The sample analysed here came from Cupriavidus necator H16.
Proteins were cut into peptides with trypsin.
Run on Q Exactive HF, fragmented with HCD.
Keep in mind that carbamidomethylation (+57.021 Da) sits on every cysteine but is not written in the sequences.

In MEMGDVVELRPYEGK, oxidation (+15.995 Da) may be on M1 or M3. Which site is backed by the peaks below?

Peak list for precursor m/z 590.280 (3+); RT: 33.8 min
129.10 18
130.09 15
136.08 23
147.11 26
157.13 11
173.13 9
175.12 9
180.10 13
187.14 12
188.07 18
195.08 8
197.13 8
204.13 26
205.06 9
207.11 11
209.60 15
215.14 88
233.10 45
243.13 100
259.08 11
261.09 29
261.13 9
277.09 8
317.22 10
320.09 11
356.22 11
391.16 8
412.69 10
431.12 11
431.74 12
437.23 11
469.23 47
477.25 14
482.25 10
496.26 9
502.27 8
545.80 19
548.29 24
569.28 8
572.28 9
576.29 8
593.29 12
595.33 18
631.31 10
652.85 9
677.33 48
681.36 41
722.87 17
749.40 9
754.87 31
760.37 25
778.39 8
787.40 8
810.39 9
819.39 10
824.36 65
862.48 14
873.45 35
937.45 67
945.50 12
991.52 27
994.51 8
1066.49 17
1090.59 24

The site is M3, that is, MEM[+15.9949]GDVVELRPYEGK. For b2 at 261.09, y13^2 at 754.87 and y14^2 at 819.39, M3 gives a match and placement on M1 gives none.

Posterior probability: 0.99
Assignments:
233.10  a2
681.36  y12^2
754.87  y13^2
261.09  b2
991.52  y8
147.11  y1
204.13  y2
1090.59  y9
136.08  immonium Y
545.80  y9^2
129.10  y1-H2O
595.33  y10^2
722.87  y13-CH4SO^2
130.09  y1-NH3
862.48  y7
593.29  y5
431.74  y7^2
320.09  int(M[+15.9949]GD)
819.39  y14^2
496.26  y8^2
810.39  y14-H2O^2
652.85  y11^2
749.40  y6
787.40  y14-CH4SO^2
Another precursor seems to contribute: LEIM[+15.9949]EACGIK [z=2] - b2 243.13, y3 317.22, b3 356.22, y4 477.25, y5 548.29, y6 677.33, y7 824.36, y8 937.45, y9 1066.49